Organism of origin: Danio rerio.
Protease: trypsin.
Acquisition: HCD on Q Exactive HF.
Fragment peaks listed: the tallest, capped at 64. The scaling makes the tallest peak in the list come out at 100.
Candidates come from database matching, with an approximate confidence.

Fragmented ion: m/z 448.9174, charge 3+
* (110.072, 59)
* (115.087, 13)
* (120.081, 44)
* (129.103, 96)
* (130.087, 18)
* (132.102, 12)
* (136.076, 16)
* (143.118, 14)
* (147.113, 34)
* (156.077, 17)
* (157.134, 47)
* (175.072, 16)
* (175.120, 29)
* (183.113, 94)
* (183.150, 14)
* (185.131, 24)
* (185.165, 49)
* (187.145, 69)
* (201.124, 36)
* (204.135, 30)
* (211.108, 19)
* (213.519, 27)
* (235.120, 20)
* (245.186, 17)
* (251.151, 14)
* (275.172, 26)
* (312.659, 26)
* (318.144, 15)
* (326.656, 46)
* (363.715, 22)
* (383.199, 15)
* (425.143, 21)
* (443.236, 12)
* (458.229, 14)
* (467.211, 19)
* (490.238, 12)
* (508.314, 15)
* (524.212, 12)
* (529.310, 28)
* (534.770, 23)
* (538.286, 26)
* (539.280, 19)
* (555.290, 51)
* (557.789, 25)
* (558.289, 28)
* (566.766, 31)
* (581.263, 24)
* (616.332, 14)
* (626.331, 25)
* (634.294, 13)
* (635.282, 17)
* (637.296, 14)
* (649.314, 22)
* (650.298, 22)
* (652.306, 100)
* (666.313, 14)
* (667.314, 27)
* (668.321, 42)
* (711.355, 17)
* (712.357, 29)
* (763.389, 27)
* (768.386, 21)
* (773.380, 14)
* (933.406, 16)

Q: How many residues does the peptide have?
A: It contains 12 residues.

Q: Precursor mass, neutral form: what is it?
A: 1343.730 Da, i.e. (m/z − 1.00728) × 3.

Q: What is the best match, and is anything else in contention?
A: LVQQIHAPPGER 99%

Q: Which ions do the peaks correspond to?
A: y(1) (175.120), y(5) (555.290), y(6) (626.331), y(7) (763.389), y(11)++ (616.332), y(10)-H2O++ (557.789), y(10)-NH3++ (558.289), a(2) (185.165), precursor-NH3+++ (443.236), imm(H) (110.072)

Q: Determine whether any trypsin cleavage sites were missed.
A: No.